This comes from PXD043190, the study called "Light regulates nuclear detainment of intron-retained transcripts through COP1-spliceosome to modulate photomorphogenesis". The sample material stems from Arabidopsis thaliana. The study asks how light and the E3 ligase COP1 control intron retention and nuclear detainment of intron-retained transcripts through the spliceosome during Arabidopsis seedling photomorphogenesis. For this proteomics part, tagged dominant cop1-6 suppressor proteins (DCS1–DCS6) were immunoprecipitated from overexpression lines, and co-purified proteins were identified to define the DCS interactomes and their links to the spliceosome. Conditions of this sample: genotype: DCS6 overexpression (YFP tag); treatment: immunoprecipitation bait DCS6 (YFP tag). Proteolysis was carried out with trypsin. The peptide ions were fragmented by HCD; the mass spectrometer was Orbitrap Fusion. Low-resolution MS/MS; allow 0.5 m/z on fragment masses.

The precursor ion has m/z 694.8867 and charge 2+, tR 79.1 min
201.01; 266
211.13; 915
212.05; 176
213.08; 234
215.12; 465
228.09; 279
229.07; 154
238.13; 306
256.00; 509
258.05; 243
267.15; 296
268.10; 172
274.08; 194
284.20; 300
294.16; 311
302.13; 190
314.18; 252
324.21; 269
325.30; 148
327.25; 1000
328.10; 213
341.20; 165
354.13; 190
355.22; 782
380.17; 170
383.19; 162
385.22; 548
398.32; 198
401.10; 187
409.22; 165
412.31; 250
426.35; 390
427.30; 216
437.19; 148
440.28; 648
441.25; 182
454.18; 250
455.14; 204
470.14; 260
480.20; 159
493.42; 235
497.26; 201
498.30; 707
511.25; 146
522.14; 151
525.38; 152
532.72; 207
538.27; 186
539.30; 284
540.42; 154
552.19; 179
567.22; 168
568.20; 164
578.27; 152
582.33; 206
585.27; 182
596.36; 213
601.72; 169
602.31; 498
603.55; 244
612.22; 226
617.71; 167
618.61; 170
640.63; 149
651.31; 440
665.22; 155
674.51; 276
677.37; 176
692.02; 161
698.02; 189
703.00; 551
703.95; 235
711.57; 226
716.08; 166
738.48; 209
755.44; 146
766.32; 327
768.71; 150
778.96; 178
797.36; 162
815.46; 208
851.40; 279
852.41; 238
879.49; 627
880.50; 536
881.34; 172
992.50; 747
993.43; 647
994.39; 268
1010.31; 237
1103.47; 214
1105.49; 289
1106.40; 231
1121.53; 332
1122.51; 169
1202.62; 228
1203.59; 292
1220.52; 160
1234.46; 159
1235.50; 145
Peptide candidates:
#1 SVPLILDIEDFK (prob. 0.99)
Modified residues: none
Theoretical neutral mass: 1387.7599 Da
Share of listed intensity explained: 21%
Peptide ends: one end was not made by the enzyme
Assignments: 294.16 is y2, 409.22 is y3, 538.27 is y4, 651.31 is y5, 766.32 is y6, 879.49 is y7, 440.28 is y7(2+), 992.50 is y8, 1105.49 is y9, 1202.62 is y10, 602.31 is y10(2+), 284.20 is b3, 738.48 is b7, 256.00 is a3, 1106.40 is y9 13C